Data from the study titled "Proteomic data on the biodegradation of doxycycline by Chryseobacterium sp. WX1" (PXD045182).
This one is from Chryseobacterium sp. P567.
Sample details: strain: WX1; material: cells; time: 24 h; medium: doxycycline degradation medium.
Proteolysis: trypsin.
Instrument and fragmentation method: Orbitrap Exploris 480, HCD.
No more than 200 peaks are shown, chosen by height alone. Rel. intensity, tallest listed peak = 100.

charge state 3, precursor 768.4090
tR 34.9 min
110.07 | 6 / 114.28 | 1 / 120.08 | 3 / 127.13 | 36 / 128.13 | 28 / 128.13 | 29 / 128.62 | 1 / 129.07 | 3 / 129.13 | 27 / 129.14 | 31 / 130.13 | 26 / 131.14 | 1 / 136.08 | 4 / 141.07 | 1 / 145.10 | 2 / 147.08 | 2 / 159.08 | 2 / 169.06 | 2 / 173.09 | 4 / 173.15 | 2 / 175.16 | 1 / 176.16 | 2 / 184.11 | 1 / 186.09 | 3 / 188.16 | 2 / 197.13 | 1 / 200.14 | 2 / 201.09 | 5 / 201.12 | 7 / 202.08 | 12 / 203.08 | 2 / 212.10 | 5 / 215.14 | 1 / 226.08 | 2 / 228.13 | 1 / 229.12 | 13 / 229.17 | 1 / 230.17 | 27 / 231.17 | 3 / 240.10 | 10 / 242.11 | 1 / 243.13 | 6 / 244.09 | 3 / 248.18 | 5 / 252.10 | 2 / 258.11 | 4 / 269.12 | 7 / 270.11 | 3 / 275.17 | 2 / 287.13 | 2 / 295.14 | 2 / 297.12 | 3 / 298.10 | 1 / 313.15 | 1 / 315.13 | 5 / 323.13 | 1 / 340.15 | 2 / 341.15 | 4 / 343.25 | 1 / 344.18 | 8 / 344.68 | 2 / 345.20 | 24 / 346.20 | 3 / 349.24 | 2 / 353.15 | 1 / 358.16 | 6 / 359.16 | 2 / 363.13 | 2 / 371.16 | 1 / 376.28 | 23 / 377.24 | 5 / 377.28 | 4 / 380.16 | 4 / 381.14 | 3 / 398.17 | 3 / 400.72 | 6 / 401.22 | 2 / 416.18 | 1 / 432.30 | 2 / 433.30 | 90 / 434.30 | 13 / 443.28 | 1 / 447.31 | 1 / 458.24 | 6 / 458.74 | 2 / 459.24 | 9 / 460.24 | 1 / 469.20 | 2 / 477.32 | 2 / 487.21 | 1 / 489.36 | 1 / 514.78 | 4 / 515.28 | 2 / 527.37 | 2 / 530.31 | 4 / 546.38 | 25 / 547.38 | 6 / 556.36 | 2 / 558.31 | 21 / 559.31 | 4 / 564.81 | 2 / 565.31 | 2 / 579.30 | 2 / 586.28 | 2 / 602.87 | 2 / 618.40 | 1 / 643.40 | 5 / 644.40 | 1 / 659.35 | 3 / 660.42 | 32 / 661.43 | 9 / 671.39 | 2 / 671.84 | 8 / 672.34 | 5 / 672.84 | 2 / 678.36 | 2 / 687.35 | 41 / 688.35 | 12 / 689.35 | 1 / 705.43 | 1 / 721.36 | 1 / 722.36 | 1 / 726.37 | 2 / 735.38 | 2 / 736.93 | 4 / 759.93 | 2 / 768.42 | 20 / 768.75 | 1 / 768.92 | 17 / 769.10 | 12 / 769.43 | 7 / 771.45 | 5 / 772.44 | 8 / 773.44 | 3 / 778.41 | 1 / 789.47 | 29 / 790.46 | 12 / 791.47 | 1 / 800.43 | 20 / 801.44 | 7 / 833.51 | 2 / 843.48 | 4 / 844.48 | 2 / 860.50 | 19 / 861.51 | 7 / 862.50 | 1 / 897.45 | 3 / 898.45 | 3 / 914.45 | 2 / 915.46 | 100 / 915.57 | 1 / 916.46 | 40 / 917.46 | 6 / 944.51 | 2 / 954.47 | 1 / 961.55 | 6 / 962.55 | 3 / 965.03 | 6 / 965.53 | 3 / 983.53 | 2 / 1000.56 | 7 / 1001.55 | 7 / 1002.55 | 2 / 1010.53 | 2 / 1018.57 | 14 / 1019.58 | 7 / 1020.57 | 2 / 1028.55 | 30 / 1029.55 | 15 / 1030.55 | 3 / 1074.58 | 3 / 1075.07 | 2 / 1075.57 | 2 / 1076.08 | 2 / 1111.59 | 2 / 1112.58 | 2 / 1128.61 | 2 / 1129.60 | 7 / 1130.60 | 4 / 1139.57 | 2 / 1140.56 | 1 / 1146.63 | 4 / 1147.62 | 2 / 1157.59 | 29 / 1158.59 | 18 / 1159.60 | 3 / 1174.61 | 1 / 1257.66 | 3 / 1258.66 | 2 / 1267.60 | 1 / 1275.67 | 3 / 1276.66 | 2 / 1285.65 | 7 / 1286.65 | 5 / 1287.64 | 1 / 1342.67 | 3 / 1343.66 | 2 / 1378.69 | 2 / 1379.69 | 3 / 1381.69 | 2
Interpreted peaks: y1 376.28, y2 433.30, y3 546.38, y4 660.42, y5 789.47, y6 860.50, y7 961.55, y8 1018.57, y9 1146.63, y10 1275.67, b1 345.20, b2 459.24, b3 558.31, b4 687.35, b5 800.43, b6 915.46, b7 1028.55, b8 1157.59, b9 1285.65, b10 1342.67, y4-NH3 643.40, y5-H2O 771.45, y5-NH3 772.44, y6-NH3 843.48, y8-H2O 1000.56, y9-NH3 1129.60, y9-H2O++ 564.81, y10-H2O 1257.66, b6-H2O 897.45, b7-H2O 1010.53, a3 530.31, a4 659.35, int. GT-H2O 141.07, int. TA-CO 145.10, int. GT 159.08, int. TA 173.09, int. QG 186.09, int. NL-CO 200.14, int. AE 201.09, int. VE-CO 201.12, int. EL-CO 215.14, int. EN-H2O 226.08, int. NL 228.13, int. VE 229.12, int. EQ-H2O 240.10, int. EL 243.13, int. EN 244.09, int. EQ 258.11, int. QGT-H2O 269.12, int. QGT 287.13, int. EQG-H2O 297.12, int. EQG 315.13, int. ELD-H2O 340.15, int. ELD 358.16, int. GTAE 359.16, int. EQGT 416.18, tag ion 230.17, tag reporter 127.13, tag reporter 128.13, tag reporter 128.13, tag reporter 129.13, tag reporter 129.14, tag reporter 130.13, tag reporter 131.14, tag ion M+1 231.17, b1 M+1 346.20, y1 M+1 377.28, y2 M+1 434.30, b2 M+1 460.24, y3 M+1 547.38, b3 M+1 559.31, y9-H2O++ M+1 565.31, y4-NH3 M+1 644.40, y4 M+1 661.43, b4 M+1 688.35, b4 M+2 689.35, y5-NH3 M+1 773.44, y5 M+1 790.46, y5 M+2 791.47, b5 M+1 801.44, y6-NH3 M+1 844.48, y6 M+1 861.51, b6-H2O M+1 898.45, b6 M+1 916.46, b6 M+2 917.46, y7 M+1 962.55, y8 M+1 1019.58, b7 M+1 1029.55, b7 M+2 1030.55, y9-NH3 M+1 1130.60, y9 M+1 1147.62, b8 M+1 1158.59, b8 M+2 1159.60, y10-H2O M+1 1258.66, b9 M+1 1286.65
Top candidate: (tmt)-N(deam)NVELDIEQGTAENLGK(tmt) - 0.95
Modified residues: a TMT 6/10/11-plex tag on the N-terminus, deamidation on N1 and a TMT 6/10/11-plex tag on K17
Formula: C92[13C]8H165N23[15N]2O36
Calculated mass: 2302.2058 Da
Precursor mass error: -0.3 ppm
Cleavages seen: 16 of 16
Source protein: Ribosomal protein L11 methyltransferase (prmA, A0A411DR38)
Order not fixed by the main ion series: none